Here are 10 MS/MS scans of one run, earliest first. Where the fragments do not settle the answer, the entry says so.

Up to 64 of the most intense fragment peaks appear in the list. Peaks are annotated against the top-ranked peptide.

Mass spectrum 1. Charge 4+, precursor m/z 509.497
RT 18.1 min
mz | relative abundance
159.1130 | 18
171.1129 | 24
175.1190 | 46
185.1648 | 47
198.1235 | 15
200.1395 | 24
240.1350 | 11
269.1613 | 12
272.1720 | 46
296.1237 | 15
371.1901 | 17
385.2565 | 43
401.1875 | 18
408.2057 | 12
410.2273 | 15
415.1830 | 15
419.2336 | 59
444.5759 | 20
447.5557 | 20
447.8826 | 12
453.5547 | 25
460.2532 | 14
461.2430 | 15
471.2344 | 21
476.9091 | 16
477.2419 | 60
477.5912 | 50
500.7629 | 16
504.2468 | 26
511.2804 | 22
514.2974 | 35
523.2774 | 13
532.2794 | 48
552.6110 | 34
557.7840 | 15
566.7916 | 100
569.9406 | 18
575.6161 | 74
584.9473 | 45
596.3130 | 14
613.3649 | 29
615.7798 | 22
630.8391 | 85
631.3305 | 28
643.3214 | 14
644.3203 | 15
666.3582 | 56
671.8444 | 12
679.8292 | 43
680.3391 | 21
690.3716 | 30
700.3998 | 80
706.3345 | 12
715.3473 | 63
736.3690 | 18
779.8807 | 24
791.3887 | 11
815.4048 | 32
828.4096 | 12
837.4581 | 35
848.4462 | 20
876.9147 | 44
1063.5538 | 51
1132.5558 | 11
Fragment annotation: {"y1+": 175.1190, "a2+": 185.1648, "y7++": 408.2057, "y14+++": 552.6110, "y11++": 671.8444, "y12++": 736.3690, "y13++": 779.8807, "y7+": 815.4048, "y14++": 828.4096}
Top candidate: VIS[Phospho]PSEDRKQPSNNLDR 90%
Intensity explained: 12%
Organism: Mus musculus
Measured neutral mass: 2033.959 Da

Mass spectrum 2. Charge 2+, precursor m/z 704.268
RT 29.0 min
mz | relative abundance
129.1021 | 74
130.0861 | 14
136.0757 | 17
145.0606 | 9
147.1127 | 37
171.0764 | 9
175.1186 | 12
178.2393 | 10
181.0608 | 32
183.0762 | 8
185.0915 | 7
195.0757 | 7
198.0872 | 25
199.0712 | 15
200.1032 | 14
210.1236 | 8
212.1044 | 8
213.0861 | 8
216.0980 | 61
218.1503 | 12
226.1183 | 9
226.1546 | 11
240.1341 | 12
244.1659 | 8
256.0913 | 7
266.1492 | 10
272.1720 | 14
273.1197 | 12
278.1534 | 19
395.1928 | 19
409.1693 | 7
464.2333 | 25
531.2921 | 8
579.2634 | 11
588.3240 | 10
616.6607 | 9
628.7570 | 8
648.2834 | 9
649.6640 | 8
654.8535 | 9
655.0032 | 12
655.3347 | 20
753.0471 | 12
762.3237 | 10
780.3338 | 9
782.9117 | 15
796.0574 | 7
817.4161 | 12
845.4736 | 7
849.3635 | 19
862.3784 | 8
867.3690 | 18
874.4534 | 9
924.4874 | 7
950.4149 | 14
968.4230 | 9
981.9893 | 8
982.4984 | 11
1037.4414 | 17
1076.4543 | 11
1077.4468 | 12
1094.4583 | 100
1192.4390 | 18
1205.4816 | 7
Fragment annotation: {"y1-H2O+": 129.1021, "y1-NH3+": 130.0861, "int. GS": 145.0606, "y1+": 147.1127, "b2-H2O+": 198.0872, "b2-NH3+": 199.0712, "b2+": 216.0980, "b3-NH3+": 256.0913, "b3+": 273.1197, "y2+": 278.1534, "y3+": 464.2333, "y4+": 579.2634, "y5-H3PO4+": 648.2834, "y6-H3PO4+": 762.3237, "y7-H3PO4+": 849.3635, "y9-H3PO4+": 1037.4414, "y10-H3PO4+": 1094.4583, "y10+": 1192.4390}
Top candidate: SQGSTSNS[Phospho]DWMK 40% / SQGSTS[Phospho]NSDWMK 25% / SQGST[Phospho]SNSDWMK 20% / SQGS[Phospho]TSNSDWMK 15%
These differ only in where the modification sits.
Organism: Mus musculus
Measured neutral mass: 1406.521 Da

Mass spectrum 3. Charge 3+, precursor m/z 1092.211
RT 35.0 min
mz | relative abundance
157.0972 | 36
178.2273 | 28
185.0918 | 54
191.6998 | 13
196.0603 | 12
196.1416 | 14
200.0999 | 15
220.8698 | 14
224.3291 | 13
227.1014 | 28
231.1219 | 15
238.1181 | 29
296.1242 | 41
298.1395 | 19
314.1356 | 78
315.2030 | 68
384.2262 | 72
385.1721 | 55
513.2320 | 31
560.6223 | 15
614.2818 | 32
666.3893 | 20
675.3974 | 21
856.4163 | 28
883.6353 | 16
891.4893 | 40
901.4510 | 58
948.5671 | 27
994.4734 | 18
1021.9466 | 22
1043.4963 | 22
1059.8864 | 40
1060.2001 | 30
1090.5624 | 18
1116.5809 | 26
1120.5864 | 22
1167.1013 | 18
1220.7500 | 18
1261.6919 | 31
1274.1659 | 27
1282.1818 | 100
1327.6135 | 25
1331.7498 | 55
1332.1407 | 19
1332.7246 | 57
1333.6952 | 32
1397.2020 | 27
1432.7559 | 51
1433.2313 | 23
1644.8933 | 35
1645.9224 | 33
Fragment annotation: {"a2+": 157.0972, "b2+": 185.0918, "int. PE": 227.1014, "b3-H2O+": 296.1242, "int. PEA": 298.1395, "b3+": 314.1356, "y3+": 315.2030, "y4-H3PO4+": 384.2262, "b4+": 385.1721, "b5+": 513.2320, "b6+": 614.2818, "y12-H3PO4++": 666.3893, "y16-H3PO4++": 891.4893, "y23-H3PO4++": 1282.1818, "y24-H3PO4++": 1332.7246, "b25++": 1397.2020, "y15-H3PO4+": 1644.8933}
Top candidate: SPEAQTPVQEEAKHPTDIRPPEQVKS[Phospho]PAK 85%
Intensity explained: 48%
Organism: Mus musculus
Measured neutral mass: 3273.611 Da

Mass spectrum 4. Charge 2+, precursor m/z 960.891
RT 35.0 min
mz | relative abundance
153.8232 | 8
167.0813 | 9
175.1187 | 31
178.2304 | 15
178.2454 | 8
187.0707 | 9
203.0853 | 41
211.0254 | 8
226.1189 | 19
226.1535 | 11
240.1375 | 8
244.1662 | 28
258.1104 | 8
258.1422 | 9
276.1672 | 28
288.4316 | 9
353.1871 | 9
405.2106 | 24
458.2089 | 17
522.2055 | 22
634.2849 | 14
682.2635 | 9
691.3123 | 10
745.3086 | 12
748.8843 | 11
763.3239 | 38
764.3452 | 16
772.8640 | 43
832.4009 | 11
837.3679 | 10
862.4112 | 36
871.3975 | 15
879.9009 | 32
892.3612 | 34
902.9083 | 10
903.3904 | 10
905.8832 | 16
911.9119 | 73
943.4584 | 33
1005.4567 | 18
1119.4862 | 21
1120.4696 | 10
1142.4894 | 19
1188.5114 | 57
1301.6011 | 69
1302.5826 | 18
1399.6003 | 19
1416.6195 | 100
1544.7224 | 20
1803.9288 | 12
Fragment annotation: {"y1+": 175.1187, "y2+": 276.1672, "y3+": 405.2106, "b4-CH4SO+": 458.2089, "b4+": 522.2055, "y5+": 634.2849, "y6-H2O+": 745.3086, "y6+": 763.3239, "y13-H3PO4++": 772.8640, "y7+": 892.3612, "parent-H3PO4++": 911.9119, "y8+": 1005.4567, "y9+": 1119.4862, "y10-H3PO4+": 1188.5114, "y11-H3PO4+": 1301.6011, "y11+": 1399.6003, "y12-H3PO4+": 1416.6195, "y13-H3PO4+": 1544.7224}
Top candidate: MM[Oxidation]KDIS[Phospho]NLEENDETR 55% / M[Oxidation]MKDIS[Phospho]NLEENDETR 45%
These differ only in where the modification sits.
Organism: Mus musculus
Measured neutral mass: 1919.767 Da

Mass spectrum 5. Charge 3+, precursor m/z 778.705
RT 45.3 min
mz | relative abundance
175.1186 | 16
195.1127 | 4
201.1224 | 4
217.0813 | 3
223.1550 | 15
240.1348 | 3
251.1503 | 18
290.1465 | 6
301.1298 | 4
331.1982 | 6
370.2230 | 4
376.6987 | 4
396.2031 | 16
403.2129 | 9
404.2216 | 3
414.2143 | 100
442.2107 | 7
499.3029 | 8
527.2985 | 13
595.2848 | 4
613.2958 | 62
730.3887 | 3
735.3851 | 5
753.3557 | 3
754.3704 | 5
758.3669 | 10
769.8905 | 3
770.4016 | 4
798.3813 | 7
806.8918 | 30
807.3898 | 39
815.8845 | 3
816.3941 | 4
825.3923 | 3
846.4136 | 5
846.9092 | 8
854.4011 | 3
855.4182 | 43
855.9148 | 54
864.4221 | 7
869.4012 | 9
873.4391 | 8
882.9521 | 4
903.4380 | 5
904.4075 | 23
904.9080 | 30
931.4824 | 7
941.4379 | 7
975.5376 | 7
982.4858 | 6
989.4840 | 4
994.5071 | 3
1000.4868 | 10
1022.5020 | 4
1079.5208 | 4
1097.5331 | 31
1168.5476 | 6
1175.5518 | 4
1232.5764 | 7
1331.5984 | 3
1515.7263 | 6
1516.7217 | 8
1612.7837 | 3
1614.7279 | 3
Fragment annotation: {"y1+": 175.1186, "int. PP": 195.1127, "int. HL-CO": 223.1550, "int. HL": 251.1503, "y2+": 290.1465, "int. YH": 301.1298, "b3-H2O+": 396.2031, "b3+": 414.2143, "a4+": 499.3029, "b4+": 527.2985, "y5-H2O+": 595.2848, "y5+": 613.2958, "y7-H3PO4+": 753.3557, "y15-H3PO4++": 758.3669, "y16-H3PO4++": 806.8918, "y16-H3PO4++ isotope": 807.3898, "y8-H3PO4+": 854.4011, "y17-H3PO4++": 855.4182, "y17-H3PO4++ isotope": 855.9148, "y17++": 904.4075, "y17++ isotope": 904.9080, "y9-H3PO4+": 941.4379, "y11-H3PO4+": 1175.5518, "y12-H3PO4+": 1232.5764, "y15-H3PO4+": 1515.7263, "y15-H3PO4+ isotope": 1516.7217, "y16-H3PO4+": 1612.7837}
Top candidate: LYHLPPPSVGPHSTAS[Phospho]PPEDR 95%
Intensity explained: 71%
Organism: Mus musculus
Measured neutral mass: 2333.093 Da

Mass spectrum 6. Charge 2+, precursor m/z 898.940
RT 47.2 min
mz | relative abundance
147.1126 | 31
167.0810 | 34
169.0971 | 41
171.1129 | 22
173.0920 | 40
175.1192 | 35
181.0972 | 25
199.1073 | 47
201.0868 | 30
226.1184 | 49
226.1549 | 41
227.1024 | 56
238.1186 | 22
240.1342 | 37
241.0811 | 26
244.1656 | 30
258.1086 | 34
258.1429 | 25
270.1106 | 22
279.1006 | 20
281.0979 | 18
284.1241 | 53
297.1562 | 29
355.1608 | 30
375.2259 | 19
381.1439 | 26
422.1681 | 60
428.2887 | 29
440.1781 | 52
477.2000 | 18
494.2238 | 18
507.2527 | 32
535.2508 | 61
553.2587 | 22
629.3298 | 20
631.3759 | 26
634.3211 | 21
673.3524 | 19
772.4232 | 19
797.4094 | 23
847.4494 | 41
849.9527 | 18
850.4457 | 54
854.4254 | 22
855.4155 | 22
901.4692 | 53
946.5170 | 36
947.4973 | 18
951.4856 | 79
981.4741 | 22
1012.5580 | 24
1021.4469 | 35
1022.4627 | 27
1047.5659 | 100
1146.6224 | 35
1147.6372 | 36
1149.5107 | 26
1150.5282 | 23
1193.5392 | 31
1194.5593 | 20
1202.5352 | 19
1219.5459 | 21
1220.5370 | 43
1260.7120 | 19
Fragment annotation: {"y1+": 147.1126, "y2-H2O+": 258.1429, "y3+": 375.2259, "b5-H3PO4+": 440.1781, "b6-H3PO4+": 553.2587, "y5+": 631.3759, "y7+": 847.4494, "parent-H3PO4++": 849.9527, "y8+": 946.5170, "y9+": 1047.5659}
Top candidate: S[Phospho]SPADLVTVTDQKVEK 55% / SS[Phospho]PADLVTVTDQKVEK 45%
These differ only in where the modification sits.
Organism: Mus musculus
Measured neutral mass: 1795.865 Da

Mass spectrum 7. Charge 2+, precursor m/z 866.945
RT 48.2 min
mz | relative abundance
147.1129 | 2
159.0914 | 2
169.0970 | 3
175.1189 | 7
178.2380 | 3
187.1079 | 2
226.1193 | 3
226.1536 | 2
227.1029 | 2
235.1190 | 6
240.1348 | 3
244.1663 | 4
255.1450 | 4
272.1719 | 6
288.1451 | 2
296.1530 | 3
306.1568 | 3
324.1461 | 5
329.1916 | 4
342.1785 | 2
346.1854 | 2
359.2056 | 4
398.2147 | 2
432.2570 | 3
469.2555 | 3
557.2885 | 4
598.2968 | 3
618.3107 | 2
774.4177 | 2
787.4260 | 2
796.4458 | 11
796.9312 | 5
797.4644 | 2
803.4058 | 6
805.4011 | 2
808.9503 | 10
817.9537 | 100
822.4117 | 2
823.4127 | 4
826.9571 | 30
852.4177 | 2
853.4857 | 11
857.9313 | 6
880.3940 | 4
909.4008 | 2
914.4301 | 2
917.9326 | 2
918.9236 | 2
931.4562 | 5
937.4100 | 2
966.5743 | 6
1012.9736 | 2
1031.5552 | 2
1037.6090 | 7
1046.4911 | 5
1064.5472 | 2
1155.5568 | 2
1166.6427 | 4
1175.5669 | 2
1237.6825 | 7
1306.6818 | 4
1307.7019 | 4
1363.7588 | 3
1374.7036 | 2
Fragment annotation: {"int. VS-H2O": 169.0970, "y1+": 175.1189, "int. VS": 187.1079, "int. PGA": 226.1193, "y2-NH3+": 255.1450, "y2+": 272.1719, "b3+": 329.1916, "y3-NH3+": 342.1785, "y3+": 359.2056, "b4-H3PO4+": 398.2147, "b5-H3PO4+": 469.2555, "b6-H3PO4+": 598.2968, "parent-H3PO4++": 817.9537, "y16-H2O++": 822.4117, "y9+": 853.4857, "parent-H2O++": 857.9313, "b8+": 880.3940, "b9+": 937.4100, "y10+": 966.5743, "y11+": 1037.6090, "b12-H3PO4+": 1064.5472, "y12+": 1166.6427, "y13+": 1237.6825, "b15-H3PO4+": 1363.7588, "b14+": 1374.7036}
Top candidate: ATRS[Phospho]AEALGPGALVSPR 95%
Intensity explained: 56%
Organism: Mus musculus
Measured neutral mass: 1731.875 Da

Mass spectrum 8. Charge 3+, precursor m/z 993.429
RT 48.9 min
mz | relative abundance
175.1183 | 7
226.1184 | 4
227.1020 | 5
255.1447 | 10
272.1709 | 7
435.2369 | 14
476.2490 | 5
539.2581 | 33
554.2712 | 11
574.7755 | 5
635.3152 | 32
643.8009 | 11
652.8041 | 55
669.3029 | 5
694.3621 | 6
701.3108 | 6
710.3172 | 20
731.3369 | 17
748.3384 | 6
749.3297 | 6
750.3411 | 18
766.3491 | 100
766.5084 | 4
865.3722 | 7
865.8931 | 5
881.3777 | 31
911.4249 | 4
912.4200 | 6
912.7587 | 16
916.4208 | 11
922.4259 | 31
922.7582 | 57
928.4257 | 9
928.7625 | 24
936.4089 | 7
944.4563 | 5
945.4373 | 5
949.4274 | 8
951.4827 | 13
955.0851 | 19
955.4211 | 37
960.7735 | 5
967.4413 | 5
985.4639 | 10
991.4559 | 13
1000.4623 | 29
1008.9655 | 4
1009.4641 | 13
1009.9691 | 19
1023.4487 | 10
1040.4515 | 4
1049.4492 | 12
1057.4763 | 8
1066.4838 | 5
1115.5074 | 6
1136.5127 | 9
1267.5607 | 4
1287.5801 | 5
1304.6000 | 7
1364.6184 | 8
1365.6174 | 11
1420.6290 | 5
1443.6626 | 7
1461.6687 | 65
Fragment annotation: {"y1+": 175.1183, "int. EP": 227.1020, "y2-NH3+": 255.1447, "y2+": 272.1709, "y3+": 435.2369, "int. PGGRGE": 554.2712, "y5+": 635.3152, "b7+": 669.3029, "b14-H3PO4++": 710.3172, "y13++": 731.3369, "b8-H2O+": 748.3384, "b8-NH3+": 749.3297, "y6+": 750.3411, "b8+": 766.3491, "y7+": 865.3722, "b9+": 881.3777, "y8+": 936.4089, "y26+++": 955.0851, "y26+++ isotope": 955.4211, "parent-H3PO4+++": 960.7735, "y18-H3PO4++": 1000.4623, "y9+": 1023.4487, "y18-H2O++": 1040.4515, "y18++": 1049.4492, "y10+": 1136.5127, "y11+": 1267.5607, "y12+": 1364.6184, "y12+ isotope": 1365.6174, "y13-H2O+": 1443.6626, "y13+": 1461.6687}
Top candidate: DPGGRGEPDPERSS[Phospho]PPMLSADDAEYPR 95% / DPGGRGEPDPERS[Phospho]SPPMLSADDAEYPR 5%
These differ only in where the modification sits.
Intensity explained: 55%
Organism: Mus musculus
Measured neutral mass: 2977.265 Da

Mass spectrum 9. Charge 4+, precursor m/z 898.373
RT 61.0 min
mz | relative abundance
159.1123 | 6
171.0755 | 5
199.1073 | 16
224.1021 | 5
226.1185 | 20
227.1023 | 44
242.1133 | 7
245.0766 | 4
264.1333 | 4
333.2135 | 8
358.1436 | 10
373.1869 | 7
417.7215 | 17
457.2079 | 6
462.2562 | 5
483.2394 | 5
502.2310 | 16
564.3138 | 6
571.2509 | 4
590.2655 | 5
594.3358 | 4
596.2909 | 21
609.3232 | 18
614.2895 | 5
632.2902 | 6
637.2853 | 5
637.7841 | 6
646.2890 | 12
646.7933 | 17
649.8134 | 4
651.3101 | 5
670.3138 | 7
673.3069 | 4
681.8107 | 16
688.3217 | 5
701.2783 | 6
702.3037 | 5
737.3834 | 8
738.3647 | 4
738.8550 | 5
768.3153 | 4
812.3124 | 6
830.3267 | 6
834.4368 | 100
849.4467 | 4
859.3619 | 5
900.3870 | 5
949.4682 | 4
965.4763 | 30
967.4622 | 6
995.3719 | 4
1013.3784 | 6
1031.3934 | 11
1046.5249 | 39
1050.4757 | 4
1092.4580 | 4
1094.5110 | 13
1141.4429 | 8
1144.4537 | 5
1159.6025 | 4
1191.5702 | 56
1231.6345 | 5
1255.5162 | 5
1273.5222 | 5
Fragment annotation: {"int. TP": 199.1073, "b3-H2O+": 224.1021, "int. PQ": 226.1185, "int. PE": 227.1023, "b3+": 242.1133, "int. ED": 245.0766, "y3+": 333.2135, "int. PEM": 358.1436, "int. PQF": 373.1869, "y7++": 417.7215, "b5+": 457.2079, "y4+": 462.2562, "y8++": 483.2394, "int. PQFE": 502.2310, "y10++": 596.2909, "y5+": 609.3232, "y12-NH3++": 681.8107, "b7+": 701.2783, "y6+": 737.3834, "b8-H2O+": 812.3124, "b8+": 830.3267, "y7+": 834.4368, "y8+": 965.4763, "b11-H2O+": 1013.3784, "b11+": 1031.3934, "y9+": 1094.5110, "y10+": 1191.5702, "b13-H2O+": 1255.5162, "b13+": 1273.5222}
Top candidate: GPSSQEDESGGLEDS[Phospho]PDRGAC[Carbamidomethyl]STPEMPQFESVK 65% / GPSSQEDESGGLEDSPDRGAC[Carbamidomethyl]ST[Phospho]PEMPQFESVK 10% / GPSSQEDESGGLEDSPDRGAC[Carbamidomethyl]S[Phospho]TPEMPQFESVK 10%
These differ only in where the modification sits.
Organism: Mus musculus
Measured neutral mass: 3589.463 Da

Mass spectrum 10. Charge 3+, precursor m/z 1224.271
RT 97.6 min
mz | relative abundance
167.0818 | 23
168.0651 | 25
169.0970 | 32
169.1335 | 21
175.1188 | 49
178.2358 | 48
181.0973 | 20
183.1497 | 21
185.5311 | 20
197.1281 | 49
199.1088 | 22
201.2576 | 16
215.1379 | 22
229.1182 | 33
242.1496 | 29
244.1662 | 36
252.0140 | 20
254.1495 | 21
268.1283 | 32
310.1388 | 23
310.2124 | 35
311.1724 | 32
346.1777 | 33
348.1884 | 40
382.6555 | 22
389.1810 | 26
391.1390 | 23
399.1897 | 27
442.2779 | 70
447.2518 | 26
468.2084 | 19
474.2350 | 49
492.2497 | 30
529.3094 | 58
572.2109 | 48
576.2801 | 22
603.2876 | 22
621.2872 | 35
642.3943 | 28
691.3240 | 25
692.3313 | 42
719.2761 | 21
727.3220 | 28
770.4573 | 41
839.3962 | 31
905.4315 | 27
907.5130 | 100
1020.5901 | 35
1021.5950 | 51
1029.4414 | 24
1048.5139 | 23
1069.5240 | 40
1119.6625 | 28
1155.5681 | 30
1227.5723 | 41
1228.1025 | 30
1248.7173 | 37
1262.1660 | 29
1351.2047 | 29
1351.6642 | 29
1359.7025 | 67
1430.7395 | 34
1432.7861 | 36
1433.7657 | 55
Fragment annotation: {"y1+": 175.1188, "b2+": 242.1496, "int. PVL": 310.2124, "b3-H3PO4+": 311.1724, "b3-H2O+": 391.1390, "int. PTEA": 399.1897, "y4+": 442.2779, "y5+": 529.3094, "y6+": 642.3943, "y7+": 770.4573, "y8+": 907.5130, "y9+": 1020.5901, "y10+": 1119.6625, "y13+": 1432.7861}
Top candidate: QLS[Phospho]PTEAFPVLVGDMDNSGSLNAQVIHQLSPGLR 85%
Intensity explained: 28%
Organism: Mus musculus
Measured neutral mass: 3669.791 Da

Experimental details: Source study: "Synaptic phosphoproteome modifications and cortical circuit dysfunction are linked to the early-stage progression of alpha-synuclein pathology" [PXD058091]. The sample comes from Mus musculus. Conditions of this sample: strain: C57; material: sensorimotor cortex homogenate; treatment: monomeric alpha-synuclein (control); time: 3 months post-injection; extract: phosphopeptide enrichment (PolyMAC). Proteins were cut into peptides with trypsin. The mass spectrometer used was Orbitrap Fusion Lumos, with HCD as the fragmentation method.